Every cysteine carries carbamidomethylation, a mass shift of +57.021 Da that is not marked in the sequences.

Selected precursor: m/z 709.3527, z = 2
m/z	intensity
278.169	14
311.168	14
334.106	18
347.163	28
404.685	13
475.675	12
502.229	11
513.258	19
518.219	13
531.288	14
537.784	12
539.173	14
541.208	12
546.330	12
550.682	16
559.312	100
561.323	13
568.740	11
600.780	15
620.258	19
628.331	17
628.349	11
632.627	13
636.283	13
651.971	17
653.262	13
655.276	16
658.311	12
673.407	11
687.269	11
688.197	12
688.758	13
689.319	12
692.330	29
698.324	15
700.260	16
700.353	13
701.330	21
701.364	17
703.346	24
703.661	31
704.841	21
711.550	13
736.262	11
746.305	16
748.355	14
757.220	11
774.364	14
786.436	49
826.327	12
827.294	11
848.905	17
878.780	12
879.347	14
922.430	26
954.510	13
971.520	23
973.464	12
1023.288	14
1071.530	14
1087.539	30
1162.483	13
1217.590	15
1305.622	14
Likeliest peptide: ISMDGQNILVN(deam)GR
Reliability: fairly confident
Chemical formula: C58H100N18O21S; Calculated mass: 1416.7031 Da; Precursor mass error: -8.6 ppm; Bonds covered: 5 of 12; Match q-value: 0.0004; Residues the ladder does not order: I1-D4, G5-Q6, L9-V10, N11-R13
Fragment matches:
278.169	14	?
311.168	14	?
334.106	18	?
347.163	28	y(3)+
404.685	13	?
475.675	12	?
502.229	11	?
513.258	19	?
518.219	13	?
531.288	14	?
537.784	12	?
539.173	14	?
541.208	12	?
546.330	12	?
550.682	16	?
559.312	100	y(5)+
561.323	13	?
568.740	11	?
600.780	15	y(11)-NH3++
620.258	19	?
628.331	17	?
628.349	11	?
632.627	13	?
636.283	13	?
651.971	17	?
653.262	13	?
655.276	16	?
658.311	12	?
673.407	11	?
687.269	11	?
688.197	12	?
688.758	13	?
689.319	12	?
692.330	29	?
698.324	15	?
700.260	16	?
700.353	13	?
701.330	21	?
701.364	17	?
703.346	24	?
703.661	31	?
704.841	21	?
711.550	13	?
736.262	11	?
746.305	16	b(7)+
748.355	14	?
757.220	11	?
774.364	14	?
786.436	49	y(7)+
826.327	12	?
827.294	11	?
848.905	17	?
878.780	12	?
879.347	14	?
922.430	26	?
954.510	13	?
971.520	23	y(9)+
973.464	12	?
1023.288	14	?
1071.530	14	b(10)+
1087.539	30	?
1162.483	13	?
1217.590	15	?
1305.622	14	?

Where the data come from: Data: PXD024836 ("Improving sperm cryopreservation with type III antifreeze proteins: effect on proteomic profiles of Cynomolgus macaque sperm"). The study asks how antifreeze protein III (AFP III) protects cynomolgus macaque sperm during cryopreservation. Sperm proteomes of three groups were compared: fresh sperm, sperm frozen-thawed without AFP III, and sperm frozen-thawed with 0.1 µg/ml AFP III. Sample conditions: organism: Macaca fascicularis; material: sperm. Peptides were produced with trypsin as the protease. Instrument | timsTOF Pro.